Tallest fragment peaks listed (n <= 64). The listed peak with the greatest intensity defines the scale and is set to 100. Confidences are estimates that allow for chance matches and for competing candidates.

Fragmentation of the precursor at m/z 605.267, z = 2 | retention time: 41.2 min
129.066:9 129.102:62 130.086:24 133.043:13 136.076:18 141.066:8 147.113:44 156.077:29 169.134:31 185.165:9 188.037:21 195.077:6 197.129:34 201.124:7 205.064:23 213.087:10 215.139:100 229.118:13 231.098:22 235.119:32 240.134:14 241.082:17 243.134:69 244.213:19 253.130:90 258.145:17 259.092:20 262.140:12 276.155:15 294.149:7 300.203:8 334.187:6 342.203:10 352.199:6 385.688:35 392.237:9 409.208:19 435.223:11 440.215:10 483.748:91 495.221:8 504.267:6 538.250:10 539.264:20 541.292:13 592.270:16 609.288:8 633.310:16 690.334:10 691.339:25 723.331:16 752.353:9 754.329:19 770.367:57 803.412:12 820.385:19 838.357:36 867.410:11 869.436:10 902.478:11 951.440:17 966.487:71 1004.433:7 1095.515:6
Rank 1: EEIDNAEFDK - almost certain
Modified residues: none
Formula: C51H76N12O22
Calculated mass: 1208.5197 Da
Share of listed intensity explained: 21%
Backbone bonds with an ion: 8 of 9
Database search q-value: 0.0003
Neutral mass: 1208.519 Da
Stretches of unproven order: none
Explained peaks:
147.113  y1+
262.140  y2+
409.208  y3+
538.250  y4+
609.288  y5+
723.331  y6+
838.357  y7+
951.440  y8+
259.092  b2+
129.102  y1-H2O+
130.086  y1-NH3+
241.082  b2-H2O+
231.098  a2+
Another precursor seems to contribute: IEVITTEEM[+15.9949]K (2+), giving b2+ 243.134, y2+ 294.149, b3+ 342.203, y6+ 754.329, y7+ 867.410, y8+ 966.487

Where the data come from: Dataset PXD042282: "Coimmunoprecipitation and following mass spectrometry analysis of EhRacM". The sample derives from Entamoeba histolytica HM-1:IMSS. Sample details: strain: HM-1:IMSS; material: trophozoites; genotype: HA-EhRacM overexpression; treatment: DSP crosslinking; medium: BIS medium; extract: anti-HA co-immunoprecipitation eluate. Digestion protease: trypsin. Mass spectrometer used: Orbitrap Fusion Lumos.